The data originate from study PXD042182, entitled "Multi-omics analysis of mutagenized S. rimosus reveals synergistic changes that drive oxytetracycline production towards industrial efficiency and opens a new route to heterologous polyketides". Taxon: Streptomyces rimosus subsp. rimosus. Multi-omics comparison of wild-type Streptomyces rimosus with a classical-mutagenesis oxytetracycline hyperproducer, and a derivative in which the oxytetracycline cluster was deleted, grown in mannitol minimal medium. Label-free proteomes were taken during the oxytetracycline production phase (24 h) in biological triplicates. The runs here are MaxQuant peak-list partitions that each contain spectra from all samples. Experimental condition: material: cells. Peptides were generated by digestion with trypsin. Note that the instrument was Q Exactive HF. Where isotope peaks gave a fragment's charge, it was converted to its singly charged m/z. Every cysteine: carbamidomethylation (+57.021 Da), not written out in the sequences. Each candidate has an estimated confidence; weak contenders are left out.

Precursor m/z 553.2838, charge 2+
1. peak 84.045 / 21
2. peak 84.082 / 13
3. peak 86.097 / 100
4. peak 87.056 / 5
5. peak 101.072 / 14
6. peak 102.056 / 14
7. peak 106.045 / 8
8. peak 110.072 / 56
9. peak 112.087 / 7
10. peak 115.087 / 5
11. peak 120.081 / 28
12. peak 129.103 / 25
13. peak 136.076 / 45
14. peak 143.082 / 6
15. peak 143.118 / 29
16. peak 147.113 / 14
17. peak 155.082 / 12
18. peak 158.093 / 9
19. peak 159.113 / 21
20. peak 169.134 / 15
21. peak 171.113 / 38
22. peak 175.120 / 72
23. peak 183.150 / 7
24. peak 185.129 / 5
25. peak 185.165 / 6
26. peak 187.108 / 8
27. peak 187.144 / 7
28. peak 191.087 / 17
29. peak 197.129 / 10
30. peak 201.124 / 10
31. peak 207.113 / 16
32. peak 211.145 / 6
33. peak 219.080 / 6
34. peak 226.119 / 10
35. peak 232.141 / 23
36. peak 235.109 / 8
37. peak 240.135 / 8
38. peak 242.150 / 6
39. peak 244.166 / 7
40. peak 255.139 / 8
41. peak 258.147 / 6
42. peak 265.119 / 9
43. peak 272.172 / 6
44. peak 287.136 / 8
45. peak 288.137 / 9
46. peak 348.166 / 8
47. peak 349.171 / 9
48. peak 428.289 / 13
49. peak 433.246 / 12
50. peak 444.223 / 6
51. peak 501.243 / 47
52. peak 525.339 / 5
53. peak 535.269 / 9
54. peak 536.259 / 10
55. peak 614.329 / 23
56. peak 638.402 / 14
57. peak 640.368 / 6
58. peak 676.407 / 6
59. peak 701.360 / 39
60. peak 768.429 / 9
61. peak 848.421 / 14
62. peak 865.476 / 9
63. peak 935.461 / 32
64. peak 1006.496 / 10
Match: VASFSLGPDGR - high
Calculated mass: 1104.5564 Da
Error: -3.0 ppm
Bonds covered: 9 of 10
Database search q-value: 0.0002
Protein: Stage II sporulation protein E (SpoIIE) (SRIMR7_14060, A0ABY3YYZ9)
Residues: 82-92
Neutral mass: 1104.553 Da
Annotated peaks:
- 175.12: y1 +R
- 232.14: y2 +G
- 444.22: y4 +PD
- 501.24: y5 +G
- 614.33: y6 +L
- 701.36: y7 +S
- 848.42: y8 +F
- 935.46: y9 +S
- 1006.50: y10 +A
- 171.11: b2 +VA
- 258.15: b3 +S
- 158.09: y1-NH3
- 240.14: b3-H2O
- 143.12: a2
- 155.08: internal GP
- 201.12: internal SL
- 207.11: internal SF-CO
- 235.11: internal SF
- 86.10: imm L/I
- 112.09: imm R-NH3
- 120.08: imm F